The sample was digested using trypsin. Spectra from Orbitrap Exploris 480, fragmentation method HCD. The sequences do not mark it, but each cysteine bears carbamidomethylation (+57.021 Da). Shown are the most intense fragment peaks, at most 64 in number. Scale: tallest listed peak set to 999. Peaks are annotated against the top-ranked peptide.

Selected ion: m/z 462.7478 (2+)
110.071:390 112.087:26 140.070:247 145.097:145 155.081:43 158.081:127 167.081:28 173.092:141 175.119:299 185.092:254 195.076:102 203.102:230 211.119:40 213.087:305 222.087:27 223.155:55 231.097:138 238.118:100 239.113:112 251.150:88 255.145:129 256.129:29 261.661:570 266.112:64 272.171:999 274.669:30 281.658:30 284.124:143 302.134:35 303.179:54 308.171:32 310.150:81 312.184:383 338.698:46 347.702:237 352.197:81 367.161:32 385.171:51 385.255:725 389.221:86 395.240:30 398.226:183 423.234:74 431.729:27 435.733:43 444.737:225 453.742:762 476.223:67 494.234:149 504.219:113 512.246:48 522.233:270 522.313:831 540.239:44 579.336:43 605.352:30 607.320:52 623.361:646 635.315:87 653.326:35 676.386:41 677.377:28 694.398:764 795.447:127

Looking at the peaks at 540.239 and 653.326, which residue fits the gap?
The peaks are 113.087 apart, matching leucine or isoleucine (L/I) with residue mass 113.084.

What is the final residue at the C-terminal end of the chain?
Arginine, symbol R.

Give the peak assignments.
175.119: y1 +R, 272.171: y2 +P, 385.255: y3 +L, 522.313: y4 +H, 261.661: y4(2+), 623.361: y5 +T, 312.184: y5(2+), 694.398: y6 +A, 347.702: y6(2+), 795.447: y7 +T, 398.226: y7(2+), 231.097: b2 +ET, 302.134: b3 +A, 540.239: b5 +TH, 653.326: b6 +L, 255.145: y2-NH3, 605.352: y5-H2O, 303.179: y5-H2O(2+), 676.386: y6-H2O, 677.377: y6-NH3, 338.698: y6-H2O(2+), 389.221: y7-H2O(2+), 213.087: b2-H2O, 284.124: b3-H2O, 385.171: b4-H2O, 522.233: b5-H2O, 635.315: b6-H2O, 203.102: a2, 512.246: a5, 453.742: prec-H2O(2+), 145.097: TA-CO internal, 155.081: TA-H2O internal, 173.092: TA internal, 211.119: TH-CO internal, 223.155: HL-CO internal, 239.113: TH internal, 251.150: HL internal, 310.150: ATH internal, 352.197: THL internal, 423.234: ATHL internal, 110.071: immonium H, 112.087: immonium R-NH3

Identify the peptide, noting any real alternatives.
ETATHLPR [0.99]

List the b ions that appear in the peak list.
b2, b3, b5 and b6.

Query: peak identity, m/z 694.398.
The identity of the m/z 694.398 peak is y6: the last 6 residues (ATHLPR), charge 1+.

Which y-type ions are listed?
y1, y2, y3, y4, y5, y6 and y7.